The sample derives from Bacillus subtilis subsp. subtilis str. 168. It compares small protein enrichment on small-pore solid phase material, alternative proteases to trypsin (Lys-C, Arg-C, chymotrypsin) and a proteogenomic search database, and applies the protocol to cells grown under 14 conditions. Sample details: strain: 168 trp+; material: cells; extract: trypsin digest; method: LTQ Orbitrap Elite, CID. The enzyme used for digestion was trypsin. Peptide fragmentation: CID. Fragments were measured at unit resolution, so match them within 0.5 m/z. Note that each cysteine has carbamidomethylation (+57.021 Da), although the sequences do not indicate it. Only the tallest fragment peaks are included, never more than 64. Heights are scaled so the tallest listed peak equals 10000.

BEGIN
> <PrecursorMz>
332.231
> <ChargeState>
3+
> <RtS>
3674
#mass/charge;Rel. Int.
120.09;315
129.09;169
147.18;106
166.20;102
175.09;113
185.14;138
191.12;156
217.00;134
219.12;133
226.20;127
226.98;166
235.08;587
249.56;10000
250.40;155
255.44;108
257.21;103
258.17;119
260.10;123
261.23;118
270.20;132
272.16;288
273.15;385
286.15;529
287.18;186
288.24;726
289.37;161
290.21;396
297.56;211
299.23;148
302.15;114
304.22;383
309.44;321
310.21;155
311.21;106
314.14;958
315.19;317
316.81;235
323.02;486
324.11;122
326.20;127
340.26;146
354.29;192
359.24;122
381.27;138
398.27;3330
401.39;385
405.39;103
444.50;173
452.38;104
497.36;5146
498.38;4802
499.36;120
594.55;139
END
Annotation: 249.56 y4++ or b5++, 497.36 b5, 398.27 b4, 288.24 y2, 401.39 y3
Proposed peptide: KLGVVPILR
How sure: 0.99
Also possible: none
Monoisotopic mass: 993.6699 Da; Bond coverage: 4 of 8; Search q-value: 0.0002; Order not fixed by the main ion series: K1-V4, L8-R9